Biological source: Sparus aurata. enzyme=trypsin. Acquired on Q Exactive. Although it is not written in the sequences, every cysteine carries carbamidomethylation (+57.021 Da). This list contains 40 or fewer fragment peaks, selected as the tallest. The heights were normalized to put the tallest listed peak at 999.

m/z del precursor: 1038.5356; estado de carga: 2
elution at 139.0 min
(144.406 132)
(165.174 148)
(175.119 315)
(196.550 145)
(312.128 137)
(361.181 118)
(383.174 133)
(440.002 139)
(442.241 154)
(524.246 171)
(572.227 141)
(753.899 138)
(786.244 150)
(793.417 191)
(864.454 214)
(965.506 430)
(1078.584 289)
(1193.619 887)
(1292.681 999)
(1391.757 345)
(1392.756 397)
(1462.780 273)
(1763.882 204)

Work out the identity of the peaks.
y1+	175.119
y3+	361.181
y4+	524.246
y7+	793.417
y8+	864.454
y9+	965.506
y10+	1078.584
y11+	1193.619
y12+	1292.681
y13+	1391.757
y14+	1462.780
y17+	1763.882
y13+ 13C	1392.756

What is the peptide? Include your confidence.
LAQGDEAVVDITAGVLYADR
Chance of being right: 99%
Other possibilities: none found

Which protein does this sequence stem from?
Peroxisomal sarcosine oxidase (PIPOX, A0A671X410), residues 134 to 153.

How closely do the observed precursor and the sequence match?
The m/z calculates to 1038.5340, so the error is +1.5 ppm.